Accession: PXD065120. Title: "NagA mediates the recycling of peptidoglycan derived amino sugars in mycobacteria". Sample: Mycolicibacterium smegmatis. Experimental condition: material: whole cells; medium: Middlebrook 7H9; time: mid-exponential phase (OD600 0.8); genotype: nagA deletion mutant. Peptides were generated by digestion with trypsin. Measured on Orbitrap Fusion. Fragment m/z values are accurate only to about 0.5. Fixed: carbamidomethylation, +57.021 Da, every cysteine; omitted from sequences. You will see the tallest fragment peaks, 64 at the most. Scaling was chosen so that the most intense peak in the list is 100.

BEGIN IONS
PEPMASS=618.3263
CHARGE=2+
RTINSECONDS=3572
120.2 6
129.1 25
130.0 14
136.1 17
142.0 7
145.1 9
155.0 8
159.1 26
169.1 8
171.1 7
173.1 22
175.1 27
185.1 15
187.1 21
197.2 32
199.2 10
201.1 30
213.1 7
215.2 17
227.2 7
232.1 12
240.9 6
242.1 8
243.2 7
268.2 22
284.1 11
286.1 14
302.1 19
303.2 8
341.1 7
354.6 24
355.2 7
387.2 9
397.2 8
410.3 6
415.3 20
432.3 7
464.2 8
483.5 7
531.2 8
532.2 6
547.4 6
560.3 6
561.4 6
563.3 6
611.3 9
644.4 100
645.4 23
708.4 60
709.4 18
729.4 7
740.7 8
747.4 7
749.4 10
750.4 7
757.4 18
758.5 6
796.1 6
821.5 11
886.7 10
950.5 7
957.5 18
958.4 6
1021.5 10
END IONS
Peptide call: LTAELPAAM[Oxidation]FR, almost certain, 99%
Elemental formula: C55H90N14O16S
Error: +0.0 ppm
Explained intensity: 33%
Bonds covered: 6 of 10
From protein: mannose-6-phosphate isomerase (manA, I7G517)
Protein's organism: Mycolicibacterium smegmatis
Order not shown by the fragments: L1-T2, A7-F10
Peaks accounted for: 708.4 = y6; 197.2 = b2-H2O; 175.1 = y1; 268.2 = b3-H2O; 187.1 = a2; 415.3 = b4; 709.4 = y6 isotope; 215.2 = b2; 286.1 = b3; 821.5 = y7; 1021.5 = y9; 749.4 = b8-H2O; 611.3 = y5; 387.2 = a4; 397.2 = b4-H2O; 950.5 = y8; 120.2 = immonium F